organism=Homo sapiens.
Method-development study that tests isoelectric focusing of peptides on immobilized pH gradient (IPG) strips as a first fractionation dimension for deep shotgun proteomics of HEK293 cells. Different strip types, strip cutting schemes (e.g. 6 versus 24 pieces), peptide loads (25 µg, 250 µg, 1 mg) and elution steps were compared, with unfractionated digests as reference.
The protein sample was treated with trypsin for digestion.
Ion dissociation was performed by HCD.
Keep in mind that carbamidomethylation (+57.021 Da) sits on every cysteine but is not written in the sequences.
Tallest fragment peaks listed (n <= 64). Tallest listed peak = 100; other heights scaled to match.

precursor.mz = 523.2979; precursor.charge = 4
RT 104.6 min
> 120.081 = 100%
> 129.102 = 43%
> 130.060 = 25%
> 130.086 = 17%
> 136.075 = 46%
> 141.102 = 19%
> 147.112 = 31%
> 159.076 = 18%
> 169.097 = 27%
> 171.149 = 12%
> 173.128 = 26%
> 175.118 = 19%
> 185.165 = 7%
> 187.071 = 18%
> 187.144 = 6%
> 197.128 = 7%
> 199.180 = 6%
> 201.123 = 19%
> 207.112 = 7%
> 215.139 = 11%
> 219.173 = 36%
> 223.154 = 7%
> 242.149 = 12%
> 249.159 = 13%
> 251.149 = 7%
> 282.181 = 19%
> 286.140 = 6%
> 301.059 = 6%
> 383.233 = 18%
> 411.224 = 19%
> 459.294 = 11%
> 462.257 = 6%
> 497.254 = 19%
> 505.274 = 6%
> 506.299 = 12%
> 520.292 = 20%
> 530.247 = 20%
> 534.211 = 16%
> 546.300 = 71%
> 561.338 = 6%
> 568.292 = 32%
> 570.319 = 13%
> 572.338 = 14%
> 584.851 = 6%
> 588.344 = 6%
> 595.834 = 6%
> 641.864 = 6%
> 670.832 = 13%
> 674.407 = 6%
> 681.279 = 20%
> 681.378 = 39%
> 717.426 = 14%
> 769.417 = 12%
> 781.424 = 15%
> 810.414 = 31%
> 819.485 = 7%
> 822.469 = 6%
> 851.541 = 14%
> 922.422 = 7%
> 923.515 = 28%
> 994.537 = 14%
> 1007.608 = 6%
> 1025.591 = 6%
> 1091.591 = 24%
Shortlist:
#1 (carb)-KISSIQSIVPALEIANAHR [99%]
Modified residues: carbamylation on the N-terminus
Error: -0.9 ppm
Share of listed intensity explained: 29%
Backbone bonds with an ion: 10 of 18
Species: Homo sapiens
Fragment annotation: y1 175.118; int PAL 282.181; int PALE 411.224; y8++ 462.257; y4 497.254; y10++ 546.300; y5 568.292; b5 572.338; y11++ 595.834; y6 681.378; b7-H2O 769.417; y7 810.414; y9 994.537; y10 1091.591